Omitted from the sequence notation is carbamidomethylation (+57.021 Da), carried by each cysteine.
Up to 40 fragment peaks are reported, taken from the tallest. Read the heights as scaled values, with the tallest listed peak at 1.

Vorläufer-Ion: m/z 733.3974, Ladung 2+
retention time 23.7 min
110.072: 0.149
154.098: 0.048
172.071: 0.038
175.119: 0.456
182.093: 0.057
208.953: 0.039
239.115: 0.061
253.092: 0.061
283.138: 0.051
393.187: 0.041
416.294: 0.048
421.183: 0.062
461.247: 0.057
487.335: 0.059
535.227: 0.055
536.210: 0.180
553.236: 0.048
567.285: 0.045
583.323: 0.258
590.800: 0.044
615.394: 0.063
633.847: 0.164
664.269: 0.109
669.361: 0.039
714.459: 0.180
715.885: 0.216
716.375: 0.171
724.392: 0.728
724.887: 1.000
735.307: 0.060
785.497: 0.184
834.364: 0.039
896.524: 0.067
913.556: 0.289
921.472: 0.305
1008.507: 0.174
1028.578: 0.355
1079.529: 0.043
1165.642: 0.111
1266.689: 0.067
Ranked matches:
- QATHDQAVQALKR 99%
Formula: C61H104N22O20
Precursor error: +0.4 ppm
Intensity explained: 80%
Backbone bonds with an ion: 11 of 12
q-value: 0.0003
Taxon: Homo sapiens
Measured neutral mass: 1464.780 Da
Residues the ladder does not order: L11-K12
Peak identities:
110.07: immonium H
175.12: y1
182.09: b2-18
239.12: int(TH)
253.09: int(HD)
283.14: b3-18
416.29: y3
421.18: b4-17
487.34: y4
535.23: b5-18
536.21: b5-17
553.24: b5
583.32: y10(2+)
615.39: y5
633.85: y11(2+)
664.27: b6-17
669.36: y12(2+)
714.46: y6
724.39: parent-18(2+)
724.89: parent-17(2+)
735.31: b7-17
785.50: y7
834.36: b8-17
896.52: y8-17
913.56: y8
1028.58: y9
1165.64: y10
1266.69: y11

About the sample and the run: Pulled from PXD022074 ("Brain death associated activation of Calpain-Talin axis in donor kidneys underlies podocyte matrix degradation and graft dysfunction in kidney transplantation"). organism=Homo sapiens. Sample details: run type: fraction series; material: kidney cortex biopsy, pooled; fraction: gel slice 12. Digestion protease: trypsin. Instrument | Q Exactive HF.